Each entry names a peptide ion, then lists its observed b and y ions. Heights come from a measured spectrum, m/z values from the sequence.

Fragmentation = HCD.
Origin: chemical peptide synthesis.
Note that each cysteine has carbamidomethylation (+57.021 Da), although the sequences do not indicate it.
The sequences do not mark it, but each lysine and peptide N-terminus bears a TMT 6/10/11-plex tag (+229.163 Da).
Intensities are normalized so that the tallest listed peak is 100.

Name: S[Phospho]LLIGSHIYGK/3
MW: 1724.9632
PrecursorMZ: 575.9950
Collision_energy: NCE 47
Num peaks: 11
376.28 27 y1
397.17 18 b1
433.30 67 y2
495.78 2 y7^2
510.25 7 b2
596.36 100 y3
623.34 35 b3
709.44 25 y4
736.42 11 b4
793.44 7 b5
880.47 2 b6

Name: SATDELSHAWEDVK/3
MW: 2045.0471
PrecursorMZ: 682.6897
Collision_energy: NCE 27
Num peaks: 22
317.20 1 b1
376.28 17 y1
475.34 22 y2
535.77 61 b8^2
557.30 26 y7^2
571.29 100 b9^2
590.37 24 y3
600.81 6 y8^2
604.31 9 b4
657.36 4 y9^2
664.33 27 b10^2
719.41 30 y4
721.88 8 y10^2
728.85 22 b11^2
733.36 10 b5
786.36 18 b12^2
835.90 4 b13^2
846.44 8 b6
905.49 39 y5
933.47 19 b7
976.53 18 y6
1113.59 1 y7

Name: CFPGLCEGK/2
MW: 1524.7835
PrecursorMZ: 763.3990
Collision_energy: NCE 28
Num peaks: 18
376.28 21 y1
390.20 78 b1
433.30 41 y2
495.27 13 y7^2
537.27 95 b2
562.34 13 y3
568.80 20 y8^2
634.32 3 b3
691.34 7 b4
722.37 22 y4
804.43 15 b5
835.45 7 y5
892.48 14 y6
964.46 5 b6
989.53 100 y7
1093.50 12 b7
1136.60 20 y8
1150.52 4 b8

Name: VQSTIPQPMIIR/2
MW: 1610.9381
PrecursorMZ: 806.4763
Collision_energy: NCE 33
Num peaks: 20
175.12 37 y1
288.20 8 y2
329.24 65 b1
401.29 5 y3
457.30 36 b2
544.33 17 b3
629.38 16 y5
645.38 54 b4
757.44 9 y6
758.46 100 b5
854.49 85 y7
855.51 23 b6
967.58 16 y8
983.57 33 b7
1068.62 16 y9
1155.66 27 y10
1211.67 7 b9
1283.71 56 y11
1324.75 4 b10
1437.83 7 b11